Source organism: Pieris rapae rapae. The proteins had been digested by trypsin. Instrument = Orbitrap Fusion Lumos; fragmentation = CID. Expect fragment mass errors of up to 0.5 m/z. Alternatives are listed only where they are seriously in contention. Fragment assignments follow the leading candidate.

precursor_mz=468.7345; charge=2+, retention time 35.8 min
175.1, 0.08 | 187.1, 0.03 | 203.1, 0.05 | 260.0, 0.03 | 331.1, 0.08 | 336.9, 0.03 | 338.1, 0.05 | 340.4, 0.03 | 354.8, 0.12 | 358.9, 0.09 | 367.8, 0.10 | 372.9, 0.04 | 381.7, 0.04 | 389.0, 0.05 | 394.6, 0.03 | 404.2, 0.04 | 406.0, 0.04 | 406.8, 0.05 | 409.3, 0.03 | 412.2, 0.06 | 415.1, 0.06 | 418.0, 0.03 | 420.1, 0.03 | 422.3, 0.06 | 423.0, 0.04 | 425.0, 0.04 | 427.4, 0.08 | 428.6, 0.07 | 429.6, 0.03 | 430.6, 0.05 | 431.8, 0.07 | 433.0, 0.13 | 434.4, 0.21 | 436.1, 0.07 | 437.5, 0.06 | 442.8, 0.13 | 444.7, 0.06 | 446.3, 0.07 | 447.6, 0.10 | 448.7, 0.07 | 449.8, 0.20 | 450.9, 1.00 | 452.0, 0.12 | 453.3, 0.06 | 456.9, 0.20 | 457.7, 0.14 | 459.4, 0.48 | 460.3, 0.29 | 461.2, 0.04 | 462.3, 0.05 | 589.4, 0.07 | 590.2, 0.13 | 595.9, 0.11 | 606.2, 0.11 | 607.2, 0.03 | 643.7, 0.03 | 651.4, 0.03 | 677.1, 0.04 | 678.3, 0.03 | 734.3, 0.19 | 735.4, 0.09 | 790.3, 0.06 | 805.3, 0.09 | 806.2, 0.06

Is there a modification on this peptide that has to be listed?
Yes. Reportable: carbamidomethylation on C5.

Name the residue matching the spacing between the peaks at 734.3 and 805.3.
For a gap of 71.0, the match is alanine (A), with residue mass 71.0.

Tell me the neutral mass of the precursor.
935.454 Da [(m/z − 1.00728) × 2].

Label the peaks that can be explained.
m/z 606.2: y5
m/z 734.3: y6
m/z 367.8: y6++
m/z 805.3: y7
m/z 203.1: b2
m/z 331.1: b3
m/z 418.0: b4
m/z 790.3: b7
m/z 175.1: a2
m/z 459.4: precursor-H2O++
m/z 607.2: y5 isotope
m/z 735.4: y6 isotope
m/z 806.2: y7 isotope

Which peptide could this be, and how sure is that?
MAQSC[+57.0215]VIK [probable]

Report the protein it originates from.
Uncharacterized protein (PIBRA_LOCUS11085, A0A9P0TTM9, Pieris brassicae), residues 43 to 50.

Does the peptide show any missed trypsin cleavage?
The peptide contains none.

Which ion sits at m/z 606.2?
At m/z 606.2: y5, corresponding to the last 5 residues (SCVIK), charge 1+.

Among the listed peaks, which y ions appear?
y5, y6 and y7.